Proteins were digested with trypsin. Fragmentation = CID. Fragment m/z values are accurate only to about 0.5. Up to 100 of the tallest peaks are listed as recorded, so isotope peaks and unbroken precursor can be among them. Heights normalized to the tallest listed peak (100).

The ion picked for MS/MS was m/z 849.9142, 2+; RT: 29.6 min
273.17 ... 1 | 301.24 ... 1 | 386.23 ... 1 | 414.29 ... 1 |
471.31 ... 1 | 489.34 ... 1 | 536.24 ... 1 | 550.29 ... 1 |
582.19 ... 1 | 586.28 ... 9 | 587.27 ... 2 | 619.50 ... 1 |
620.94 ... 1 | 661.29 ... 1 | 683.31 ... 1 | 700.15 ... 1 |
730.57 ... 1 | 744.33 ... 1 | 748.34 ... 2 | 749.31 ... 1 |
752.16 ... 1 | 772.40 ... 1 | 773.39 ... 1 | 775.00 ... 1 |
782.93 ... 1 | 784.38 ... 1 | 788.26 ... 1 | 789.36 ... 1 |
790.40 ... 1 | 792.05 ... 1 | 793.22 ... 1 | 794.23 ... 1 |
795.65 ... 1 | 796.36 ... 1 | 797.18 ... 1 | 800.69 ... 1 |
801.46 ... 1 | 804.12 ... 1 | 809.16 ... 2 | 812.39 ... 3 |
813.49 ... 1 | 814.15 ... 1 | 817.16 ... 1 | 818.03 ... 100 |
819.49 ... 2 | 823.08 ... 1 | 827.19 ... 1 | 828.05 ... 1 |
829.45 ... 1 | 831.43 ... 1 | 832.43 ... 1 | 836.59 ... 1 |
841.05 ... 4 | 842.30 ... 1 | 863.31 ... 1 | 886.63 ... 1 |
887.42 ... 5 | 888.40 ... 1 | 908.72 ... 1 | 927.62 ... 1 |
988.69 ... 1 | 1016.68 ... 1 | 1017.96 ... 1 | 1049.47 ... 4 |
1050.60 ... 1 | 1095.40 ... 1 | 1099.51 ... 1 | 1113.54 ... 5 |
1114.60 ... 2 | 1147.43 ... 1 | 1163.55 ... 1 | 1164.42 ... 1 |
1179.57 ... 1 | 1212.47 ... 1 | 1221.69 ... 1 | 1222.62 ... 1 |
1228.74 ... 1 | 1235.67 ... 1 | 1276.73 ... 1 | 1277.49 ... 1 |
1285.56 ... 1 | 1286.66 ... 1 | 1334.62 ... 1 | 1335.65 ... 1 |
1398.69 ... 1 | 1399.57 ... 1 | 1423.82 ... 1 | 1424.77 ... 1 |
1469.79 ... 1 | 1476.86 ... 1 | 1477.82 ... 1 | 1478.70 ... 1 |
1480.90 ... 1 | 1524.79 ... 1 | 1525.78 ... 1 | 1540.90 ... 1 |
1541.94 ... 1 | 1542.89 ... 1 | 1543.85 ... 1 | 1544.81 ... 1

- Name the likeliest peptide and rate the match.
  [+229.1629]-AIGDGEDEM[+15.9949]LFTR, probability 99%

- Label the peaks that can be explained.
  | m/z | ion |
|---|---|
| 586.28 | b(4) |
| 587.27 | b(4) 13C |
| 812.39 | y(6) |
| 813.49 | y(6) 13C |
| 841.05 | parent-H2O++ |
| 887.42 | b(7) |
| 888.40 | b(7) 13C |
| 1113.54 | y(9) |
| 1114.60 | y(9) 13C |

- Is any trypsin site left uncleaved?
  None present.

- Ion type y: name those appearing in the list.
  y6 and y9.